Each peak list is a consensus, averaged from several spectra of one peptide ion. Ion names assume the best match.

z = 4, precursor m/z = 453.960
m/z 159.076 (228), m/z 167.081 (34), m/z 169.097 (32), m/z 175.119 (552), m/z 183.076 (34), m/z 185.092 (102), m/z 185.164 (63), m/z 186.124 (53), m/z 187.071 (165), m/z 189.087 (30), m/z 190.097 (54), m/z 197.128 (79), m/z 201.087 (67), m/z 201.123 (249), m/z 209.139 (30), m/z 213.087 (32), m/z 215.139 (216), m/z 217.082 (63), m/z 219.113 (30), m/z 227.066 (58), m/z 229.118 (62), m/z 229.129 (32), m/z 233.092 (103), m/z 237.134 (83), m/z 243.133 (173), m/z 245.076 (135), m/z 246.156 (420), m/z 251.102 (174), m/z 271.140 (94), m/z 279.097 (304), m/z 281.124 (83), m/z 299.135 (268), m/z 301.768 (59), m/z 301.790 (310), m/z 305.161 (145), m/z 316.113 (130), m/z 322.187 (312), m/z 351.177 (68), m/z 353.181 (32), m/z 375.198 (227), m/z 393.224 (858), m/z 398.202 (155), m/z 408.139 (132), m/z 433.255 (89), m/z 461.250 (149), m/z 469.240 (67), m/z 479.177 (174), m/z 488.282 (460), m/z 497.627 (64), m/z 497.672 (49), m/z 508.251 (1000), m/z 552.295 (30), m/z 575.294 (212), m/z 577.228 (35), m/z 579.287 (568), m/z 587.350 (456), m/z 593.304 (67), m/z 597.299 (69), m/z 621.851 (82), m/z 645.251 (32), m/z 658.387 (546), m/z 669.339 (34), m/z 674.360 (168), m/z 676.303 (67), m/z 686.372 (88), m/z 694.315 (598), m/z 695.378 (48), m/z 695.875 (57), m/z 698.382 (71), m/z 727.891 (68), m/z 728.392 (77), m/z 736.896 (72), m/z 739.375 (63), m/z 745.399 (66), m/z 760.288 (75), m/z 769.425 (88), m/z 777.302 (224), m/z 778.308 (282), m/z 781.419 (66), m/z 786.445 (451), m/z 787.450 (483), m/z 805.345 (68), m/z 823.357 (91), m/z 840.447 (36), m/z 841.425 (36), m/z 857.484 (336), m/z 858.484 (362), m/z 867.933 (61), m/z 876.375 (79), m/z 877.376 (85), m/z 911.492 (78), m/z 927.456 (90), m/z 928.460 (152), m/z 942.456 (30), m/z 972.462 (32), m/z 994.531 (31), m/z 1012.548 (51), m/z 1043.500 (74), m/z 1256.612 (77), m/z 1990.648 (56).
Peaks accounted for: 175.12 -> y1; 246.16 -> y2; 375.20 -> y3; 488.28 -> y4; 587.35 -> y5; 658.39 -> y6; 786.45 -> y7; 857.48 -> y8; 279.10 -> b2; 408.14 -> b3; 479.18 -> b4; 229.13 -> y2-NH3; 769.43 -> y7-NH3; 645.25 -> b6-H3PO4; 251.10 -> a2; 271.14 -> internal AQA; 316.11 -> internal DEA; 858.48 -> y8 isotope
Rank 1: YDEAPS(ph)NVAQAVIEAR, 99%
Modifications: phosphorylation on S6; Matched intensity: 32%; Bond coverage: 11 of 15; Protein: Elongation factor G (fusA, P0A6M8); Residues: 687-702; Species: Escherichia coli

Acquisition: Sample: Escherichia coli. The technique used to fragment the peptides was HCD.